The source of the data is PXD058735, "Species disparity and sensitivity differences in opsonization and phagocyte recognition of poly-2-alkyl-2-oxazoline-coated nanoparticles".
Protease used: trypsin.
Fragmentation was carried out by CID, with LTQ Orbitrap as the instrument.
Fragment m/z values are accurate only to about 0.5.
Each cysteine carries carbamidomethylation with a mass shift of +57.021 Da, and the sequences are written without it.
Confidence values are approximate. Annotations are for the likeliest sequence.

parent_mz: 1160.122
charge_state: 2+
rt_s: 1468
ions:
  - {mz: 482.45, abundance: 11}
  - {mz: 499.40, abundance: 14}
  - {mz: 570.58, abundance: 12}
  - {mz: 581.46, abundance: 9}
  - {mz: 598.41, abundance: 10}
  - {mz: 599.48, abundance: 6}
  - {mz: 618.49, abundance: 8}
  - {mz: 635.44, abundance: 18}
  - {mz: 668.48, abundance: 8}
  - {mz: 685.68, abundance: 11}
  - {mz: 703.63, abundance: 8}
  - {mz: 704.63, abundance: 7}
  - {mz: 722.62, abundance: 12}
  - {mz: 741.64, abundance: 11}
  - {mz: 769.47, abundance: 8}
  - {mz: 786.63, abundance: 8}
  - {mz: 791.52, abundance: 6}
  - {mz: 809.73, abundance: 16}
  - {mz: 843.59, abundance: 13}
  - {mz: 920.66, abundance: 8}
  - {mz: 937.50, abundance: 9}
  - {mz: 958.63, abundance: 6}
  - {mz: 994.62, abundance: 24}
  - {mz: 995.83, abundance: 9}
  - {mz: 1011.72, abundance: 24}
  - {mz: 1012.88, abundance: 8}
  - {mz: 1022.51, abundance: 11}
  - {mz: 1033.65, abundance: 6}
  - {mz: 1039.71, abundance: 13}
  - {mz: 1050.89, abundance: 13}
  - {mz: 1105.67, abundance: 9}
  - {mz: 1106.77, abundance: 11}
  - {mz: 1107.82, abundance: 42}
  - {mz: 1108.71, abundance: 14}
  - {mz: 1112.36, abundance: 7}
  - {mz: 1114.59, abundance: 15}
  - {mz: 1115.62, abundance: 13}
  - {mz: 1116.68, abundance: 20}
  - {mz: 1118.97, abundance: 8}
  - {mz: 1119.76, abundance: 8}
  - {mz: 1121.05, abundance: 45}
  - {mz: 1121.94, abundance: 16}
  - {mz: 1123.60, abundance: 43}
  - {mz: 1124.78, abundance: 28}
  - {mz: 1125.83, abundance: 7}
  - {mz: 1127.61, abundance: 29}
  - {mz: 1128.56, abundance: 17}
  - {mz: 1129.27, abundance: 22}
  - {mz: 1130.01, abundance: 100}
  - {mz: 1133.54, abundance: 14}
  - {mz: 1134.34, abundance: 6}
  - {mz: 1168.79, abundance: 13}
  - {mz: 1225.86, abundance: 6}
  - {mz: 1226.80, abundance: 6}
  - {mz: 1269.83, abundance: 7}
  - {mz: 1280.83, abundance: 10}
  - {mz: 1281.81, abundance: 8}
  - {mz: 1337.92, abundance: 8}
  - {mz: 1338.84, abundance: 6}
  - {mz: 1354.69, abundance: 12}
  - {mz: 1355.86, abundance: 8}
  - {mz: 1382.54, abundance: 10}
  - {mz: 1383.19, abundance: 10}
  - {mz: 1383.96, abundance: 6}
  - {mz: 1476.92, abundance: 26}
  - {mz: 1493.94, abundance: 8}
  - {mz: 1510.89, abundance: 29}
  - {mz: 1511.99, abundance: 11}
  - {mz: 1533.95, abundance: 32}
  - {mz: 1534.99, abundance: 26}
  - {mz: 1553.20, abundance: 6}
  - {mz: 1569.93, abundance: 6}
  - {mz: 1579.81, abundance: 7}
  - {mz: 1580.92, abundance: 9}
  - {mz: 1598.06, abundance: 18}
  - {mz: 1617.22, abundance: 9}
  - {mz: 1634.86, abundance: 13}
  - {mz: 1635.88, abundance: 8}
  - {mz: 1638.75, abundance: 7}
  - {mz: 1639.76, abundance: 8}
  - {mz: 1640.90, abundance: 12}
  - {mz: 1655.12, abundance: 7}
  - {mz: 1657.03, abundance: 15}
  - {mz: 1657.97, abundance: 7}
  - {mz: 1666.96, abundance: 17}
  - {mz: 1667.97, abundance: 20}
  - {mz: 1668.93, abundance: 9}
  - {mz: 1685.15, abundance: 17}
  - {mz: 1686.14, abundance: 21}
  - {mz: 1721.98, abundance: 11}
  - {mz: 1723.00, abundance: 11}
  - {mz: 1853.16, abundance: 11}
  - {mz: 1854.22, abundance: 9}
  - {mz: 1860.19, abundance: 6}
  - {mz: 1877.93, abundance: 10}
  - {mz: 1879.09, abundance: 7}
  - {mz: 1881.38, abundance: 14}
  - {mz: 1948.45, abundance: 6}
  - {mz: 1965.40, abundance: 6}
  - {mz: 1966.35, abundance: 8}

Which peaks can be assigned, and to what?
y5 (635.44), y6 (722.62), y7 (809.73), y8 (937.50), y9 (1050.89), y11 (1280.83), y13 (1476.92), y14 (1533.95), y15 (1634.86), y16 (1721.98), y18 (1877.93), b5 (499.40), b6 (598.41), b7 (685.68), b8 (786.63), b9 (843.59), b11 (1039.71), b12 (1168.79), b13 (1269.83), b15 (1510.89), b16 (1598.06), b17 (1685.15), y5-NH3 (618.49), y7-H2O (791.52), y8-NH3 (920.66), y9-NH3 (1033.65), y18-H2O (1860.19), b5-NH3 (482.45), b6-NH3 (581.46), b7-NH3 (668.48), b8-NH3 (769.47), b15-NH3 (1493.94), b16-H2O (1579.81), b16-NH3 (1580.92), b17-H2O (1666.96), b17-NH3 (1667.97), a6 (570.58), a16 (1569.93), y11 13C (1281.81), b15 13C (1511.99), y14 13C (1534.99), y15 13C (1635.88), b17-NH3 13C (1668.93), b17 13C (1686.14), y16 13C (1723.00), y18 13C (1879.09)

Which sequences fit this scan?
#1 RVVSGVSTGPVETLQSSPVTYR (prob. 99%)

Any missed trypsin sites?
Yes, 1: after R1.